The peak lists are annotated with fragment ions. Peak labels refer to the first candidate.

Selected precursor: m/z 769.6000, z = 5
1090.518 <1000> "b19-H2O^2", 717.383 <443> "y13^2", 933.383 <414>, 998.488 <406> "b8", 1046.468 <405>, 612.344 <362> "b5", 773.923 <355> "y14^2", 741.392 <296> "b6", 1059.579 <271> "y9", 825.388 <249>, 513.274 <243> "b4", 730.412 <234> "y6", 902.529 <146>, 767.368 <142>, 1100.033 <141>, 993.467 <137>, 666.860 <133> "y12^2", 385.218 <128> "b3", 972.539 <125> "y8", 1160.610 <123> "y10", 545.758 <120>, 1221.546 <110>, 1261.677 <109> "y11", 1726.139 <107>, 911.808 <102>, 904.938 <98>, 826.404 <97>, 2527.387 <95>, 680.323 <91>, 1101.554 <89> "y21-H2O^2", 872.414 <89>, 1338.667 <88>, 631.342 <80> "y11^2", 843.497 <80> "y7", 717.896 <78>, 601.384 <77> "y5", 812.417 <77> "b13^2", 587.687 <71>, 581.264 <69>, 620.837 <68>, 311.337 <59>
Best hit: RLDQVEQELNELRETEGGTVLTATTSELEAINKR isolated at M+1, low; or RLDQVEQELN[Deamidated]ELRETEGGTVLTATTSELEAINKR, low
The 1 Da shift has two readings: isotope or deamidation.
Source protein: Structural maintenance of chromosomes protein 3 (SMC3, Q9UQE7)
Residues: 839-872

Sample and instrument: Taxon: Homo sapiens. Experimental condition: material: cultured cells; fraction: HILIC fraction 14. The protease here was trypsin. The technique used to fragment the peptides was HCD.